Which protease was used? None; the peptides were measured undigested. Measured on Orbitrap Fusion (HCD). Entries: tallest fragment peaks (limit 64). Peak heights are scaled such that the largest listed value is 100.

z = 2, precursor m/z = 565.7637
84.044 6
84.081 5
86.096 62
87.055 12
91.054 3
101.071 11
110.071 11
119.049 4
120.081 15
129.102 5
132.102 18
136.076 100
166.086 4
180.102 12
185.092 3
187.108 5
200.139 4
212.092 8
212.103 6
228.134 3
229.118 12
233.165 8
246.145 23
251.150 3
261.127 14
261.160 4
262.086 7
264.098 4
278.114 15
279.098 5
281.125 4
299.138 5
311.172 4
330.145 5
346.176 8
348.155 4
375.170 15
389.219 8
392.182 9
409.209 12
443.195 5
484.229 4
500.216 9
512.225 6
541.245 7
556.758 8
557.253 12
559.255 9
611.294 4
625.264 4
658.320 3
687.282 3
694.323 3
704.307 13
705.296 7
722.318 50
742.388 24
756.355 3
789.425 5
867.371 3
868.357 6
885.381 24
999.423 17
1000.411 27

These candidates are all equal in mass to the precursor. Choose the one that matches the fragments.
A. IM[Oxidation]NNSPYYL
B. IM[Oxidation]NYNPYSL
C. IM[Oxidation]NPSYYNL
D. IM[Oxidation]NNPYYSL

Option C. The b and y ion matches total 5 for A, 5 for B, 10 for C and 5 for D.

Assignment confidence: 99%
Assigned peaks: {"immonium L/I": 86.096, "immonium N": 87.055, "y1": 132.102, "immonium Y": 136.076, "int(PS)": 185.092, "int(NP)": 212.103, "y2-H2O": 228.134, "y2-NH3": 229.118, "y2": 246.145, "b2": 261.127, "int(M[Oxidation]N)": 262.086, "int(YN)": 278.114, "int(NPS-H2O)": 281.125, "int(NPS)": 299.138, "b3-CH4SO": 311.172, "int(PSY-H2O)": 330.145, "int(PSY)": 348.155, "b3": 375.170, "y3-NH3": 392.182, "y3": 409.209, "b5-H2O": 541.245, "precursor-H2O(2+)": 556.758, "precursor-NH3(2+)": 557.253, "b5": 559.255, "int(PSYYN)": 625.264, "b6-CH4SO": 658.320, "a6": 694.323, "b6-H2O": 704.307, "b6-NH3": 705.296, "b6": 722.318, "y6": 756.355, "b7-H2O": 867.371, "b7-NH3": 868.357, "b7": 885.381, "b8": 999.423, "y8-NH3": 1000.411}